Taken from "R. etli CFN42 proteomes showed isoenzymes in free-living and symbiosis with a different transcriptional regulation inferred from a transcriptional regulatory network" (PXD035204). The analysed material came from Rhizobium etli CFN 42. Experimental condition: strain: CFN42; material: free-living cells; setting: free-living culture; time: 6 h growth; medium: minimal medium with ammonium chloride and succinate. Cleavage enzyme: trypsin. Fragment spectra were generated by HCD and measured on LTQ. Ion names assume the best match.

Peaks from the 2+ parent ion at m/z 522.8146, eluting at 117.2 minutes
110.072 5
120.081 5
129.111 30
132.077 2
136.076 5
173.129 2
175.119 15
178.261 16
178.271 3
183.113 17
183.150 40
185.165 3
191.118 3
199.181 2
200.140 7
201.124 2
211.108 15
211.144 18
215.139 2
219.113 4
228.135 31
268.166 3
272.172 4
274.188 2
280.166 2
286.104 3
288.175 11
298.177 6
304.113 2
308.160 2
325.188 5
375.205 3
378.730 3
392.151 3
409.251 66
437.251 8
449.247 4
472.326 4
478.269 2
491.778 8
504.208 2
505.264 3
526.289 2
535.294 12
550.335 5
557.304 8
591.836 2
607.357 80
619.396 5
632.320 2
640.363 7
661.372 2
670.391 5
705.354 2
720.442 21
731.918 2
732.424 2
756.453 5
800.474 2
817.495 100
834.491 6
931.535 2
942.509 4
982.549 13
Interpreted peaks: y1 (175.119) | y2 (274.188) | y3 (437.251) | y4 (550.335) | y5 (607.357) | y6 (720.442) | y7 (817.495) | y7(2+) (409.251) | y8 (931.535) | b2 (228.135) | b3 (325.188) | y7-17 (800.474) | b2-17 (211.108) | b3-17 (308.160) | b5-17 (478.269) | a2 (200.140) | int(PI-28) (183.150) | int(PI) (211.144) | int(PIG) (268.166) | imm(Y) (136.076)
Shortlist:
1) LNPIGLYVR 99%
Modified residues: none; Calculated mass: 1043.6128 Da; Intensity explained: 65%; Cleavages seen: 8 of 8; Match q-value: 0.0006; Protein: Conjugal transfer protein F (trbF, Q2K2Q8); Residues: 204-212; Organism: Rhizobium etli; Observed mass: 1043.615 Da